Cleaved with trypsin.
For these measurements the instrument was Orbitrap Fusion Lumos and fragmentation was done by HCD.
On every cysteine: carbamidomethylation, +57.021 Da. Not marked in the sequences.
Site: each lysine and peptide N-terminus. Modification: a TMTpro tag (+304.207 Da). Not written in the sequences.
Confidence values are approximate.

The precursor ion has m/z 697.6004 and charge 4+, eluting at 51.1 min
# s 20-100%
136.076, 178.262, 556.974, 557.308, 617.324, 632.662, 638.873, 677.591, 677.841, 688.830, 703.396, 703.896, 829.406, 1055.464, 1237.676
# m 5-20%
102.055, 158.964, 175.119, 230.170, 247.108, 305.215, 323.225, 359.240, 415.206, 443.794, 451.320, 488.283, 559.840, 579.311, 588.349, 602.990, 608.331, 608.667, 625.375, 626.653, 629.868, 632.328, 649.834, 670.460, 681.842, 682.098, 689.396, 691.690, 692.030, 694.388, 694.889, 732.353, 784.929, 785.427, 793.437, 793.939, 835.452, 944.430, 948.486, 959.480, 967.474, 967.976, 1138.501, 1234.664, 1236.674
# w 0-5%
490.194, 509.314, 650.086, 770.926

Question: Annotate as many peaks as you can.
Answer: [(175.12, "y1"), (359.24, "y3"), (488.28, "y4"), (617.32, "y5"), (732.35, "y6"), (829.41, "y7"), (415.21, "y7²⁺"), (944.43, "y8"), (443.79, "b5²⁺"), (509.31, "b6²⁺"), (559.84, "b7²⁺"), (588.35, "b8²⁺"), (638.87, "b9²⁺"), (703.40, "b10²⁺"), (784.93, "b11²⁺"), (1055.46, "y9-NH3"), (670.46, "b3-NH3"), (629.87, "b9-H2O²⁺"), (694.39, "b10-H2O²⁺"), (102.06, "imm. E"), (136.08, "imm. Y"), (305.22, "tag ion"), (694.89, "b10-H2O²⁺+i"), (703.90, "b10²⁺+i"), (785.43, "b11²⁺+i")]

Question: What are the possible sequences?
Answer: RILAQMTGTEYM[+15.9949]QDPDEEALR, probability 99%

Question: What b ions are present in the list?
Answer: b5, b6, b7, b8, b9, b10 and b11.

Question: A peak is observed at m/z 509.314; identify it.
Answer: m/z 509.314 = b6²⁺; the first 6 residues (RILAQM), charge 2+.

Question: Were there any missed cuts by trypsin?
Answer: Total missed: 1 (after R1).

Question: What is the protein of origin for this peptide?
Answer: LIM domain-binding protein 3 (Ldb3, Q9JKS4), residues 273 to 293.